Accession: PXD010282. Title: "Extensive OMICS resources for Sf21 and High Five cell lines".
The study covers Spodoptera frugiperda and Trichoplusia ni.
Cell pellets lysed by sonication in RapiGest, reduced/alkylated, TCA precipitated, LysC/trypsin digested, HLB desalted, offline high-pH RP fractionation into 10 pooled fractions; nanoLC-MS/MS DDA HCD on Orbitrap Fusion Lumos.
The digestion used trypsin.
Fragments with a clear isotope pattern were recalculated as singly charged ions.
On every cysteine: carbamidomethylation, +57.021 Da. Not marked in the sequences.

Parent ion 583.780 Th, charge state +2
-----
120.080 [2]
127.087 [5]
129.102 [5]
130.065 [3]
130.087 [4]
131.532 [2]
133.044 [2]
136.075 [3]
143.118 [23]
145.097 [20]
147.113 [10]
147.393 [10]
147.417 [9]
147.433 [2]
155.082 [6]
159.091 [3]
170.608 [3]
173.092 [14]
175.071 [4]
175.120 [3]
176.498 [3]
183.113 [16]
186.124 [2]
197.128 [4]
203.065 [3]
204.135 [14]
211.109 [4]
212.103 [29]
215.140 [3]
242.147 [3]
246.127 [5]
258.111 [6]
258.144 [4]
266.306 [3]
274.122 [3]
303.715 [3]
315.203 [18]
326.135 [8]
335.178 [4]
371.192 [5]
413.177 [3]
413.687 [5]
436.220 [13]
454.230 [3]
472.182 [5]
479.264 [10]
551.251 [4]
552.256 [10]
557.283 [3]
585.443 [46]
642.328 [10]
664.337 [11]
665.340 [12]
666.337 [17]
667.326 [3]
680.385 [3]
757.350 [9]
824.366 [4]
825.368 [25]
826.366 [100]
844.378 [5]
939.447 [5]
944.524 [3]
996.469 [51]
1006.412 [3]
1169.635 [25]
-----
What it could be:
- ATGICLDTMGK (confidence 0.99)
Formula: C47H83N13O17S2; Share of listed intensity explained: 22%; Backbone bonds with an ion: 8 of 10; Protein's organism: Trichoplusia ni
Fragment annotation:
147.113: y1
204.135: y2
335.178: y3
436.220: y4
551.251: y5
664.337: y6
824.366: y7
173.092: b2
129.102: y1-H2O
130.087: y1-NH3
186.124: y2-H2O
155.082: b2-H2O
212.103: b3-H2O
145.097: a2
133.044: imm(C(cam))